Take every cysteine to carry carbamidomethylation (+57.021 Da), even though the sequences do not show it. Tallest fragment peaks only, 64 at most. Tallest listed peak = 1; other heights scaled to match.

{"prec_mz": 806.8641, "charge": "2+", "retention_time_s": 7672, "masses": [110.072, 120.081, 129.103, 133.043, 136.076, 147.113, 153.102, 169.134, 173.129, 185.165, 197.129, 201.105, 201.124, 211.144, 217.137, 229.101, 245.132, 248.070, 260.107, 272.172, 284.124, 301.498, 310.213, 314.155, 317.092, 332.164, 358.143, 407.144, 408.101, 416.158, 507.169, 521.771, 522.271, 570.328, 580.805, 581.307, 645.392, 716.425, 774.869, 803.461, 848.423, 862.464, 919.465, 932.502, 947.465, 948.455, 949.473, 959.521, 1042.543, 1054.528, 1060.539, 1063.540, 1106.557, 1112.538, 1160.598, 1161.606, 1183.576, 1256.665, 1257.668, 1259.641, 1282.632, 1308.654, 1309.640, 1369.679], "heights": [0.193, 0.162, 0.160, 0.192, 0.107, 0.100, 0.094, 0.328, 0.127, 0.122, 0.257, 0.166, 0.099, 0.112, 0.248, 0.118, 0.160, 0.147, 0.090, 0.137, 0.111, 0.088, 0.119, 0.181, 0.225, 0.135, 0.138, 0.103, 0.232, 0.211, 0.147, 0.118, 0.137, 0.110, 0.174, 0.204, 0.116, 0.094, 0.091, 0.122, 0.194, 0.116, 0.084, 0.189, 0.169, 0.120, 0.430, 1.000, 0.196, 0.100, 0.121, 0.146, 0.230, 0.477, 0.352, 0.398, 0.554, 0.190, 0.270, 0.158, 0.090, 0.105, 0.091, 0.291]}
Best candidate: SCCVM[Oxidation]PPDLTAFAK
Est. probability: 0.85
Alternatives: something else - 0.15
Chemical formula: C68H109N17O22S3; Calculated mass: 1611.7095 Da; Precursor error: +2.6 ppm; Intensity explained: 22%; Cleavages seen: 6 of 13; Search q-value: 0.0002; Cleavage: one end was not made by the enzyme
Annotated peaks: 147.113 (y1); 862.464 (y8); 959.521 (y9); 1106.557 (y10); 248.070 (b2); 408.101 (b3); 507.169 (b4); 129.103 (y1-18); 201.124 (y2-17); 774.869 (prec-64^2+); 120.081 (F immonium); 133.043 (C(cam) immonium)

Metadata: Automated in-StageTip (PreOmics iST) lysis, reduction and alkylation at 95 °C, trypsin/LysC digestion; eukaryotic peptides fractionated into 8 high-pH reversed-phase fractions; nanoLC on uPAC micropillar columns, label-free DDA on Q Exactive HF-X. Conditions of this sample: organism: Gallus gallus; fraction: high-pH fraction 7. Cleaved with trypsin. Peptides were fragmented with HCD.